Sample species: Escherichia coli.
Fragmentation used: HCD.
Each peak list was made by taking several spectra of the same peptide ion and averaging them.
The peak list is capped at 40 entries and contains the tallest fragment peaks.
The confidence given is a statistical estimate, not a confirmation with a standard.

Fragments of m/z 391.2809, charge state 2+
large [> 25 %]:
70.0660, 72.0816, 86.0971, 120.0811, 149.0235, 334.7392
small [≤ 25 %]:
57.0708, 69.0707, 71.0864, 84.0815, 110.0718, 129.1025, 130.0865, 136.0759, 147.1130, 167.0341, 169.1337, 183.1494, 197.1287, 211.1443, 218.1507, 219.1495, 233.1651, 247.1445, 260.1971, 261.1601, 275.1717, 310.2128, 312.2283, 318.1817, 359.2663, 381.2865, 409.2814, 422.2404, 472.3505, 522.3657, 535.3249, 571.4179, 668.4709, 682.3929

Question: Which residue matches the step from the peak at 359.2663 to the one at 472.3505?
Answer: Observed difference: 113.0842. Matching residue: leucine or isoleucine (L/I). Residue mass: 113.0841.

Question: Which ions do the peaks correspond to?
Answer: 147.1130 y_1; 260.1971 y_2; 359.2663 y_3; 472.3505 y_4; 571.4179 y_5; 668.4709 y_6; 334.7392 y_6(2+); 211.1443 b_2; 310.2128 b_3; 522.3657 b_5; 129.1025 y_1-H2O; 130.0865 y_1-NH3; 183.1494 a_2; 169.1337 int PV-CO; 197.1287 int PV; 312.2283 int VLV; 409.2814 int PVLV; 70.0660 P immonium; 72.0816 V immonium; 84.0815 K-NH3 immonium; 86.0971 L/I immonium

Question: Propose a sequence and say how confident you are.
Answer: IPVLVIK, 0.99

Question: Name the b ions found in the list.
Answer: b2, b3 and b5.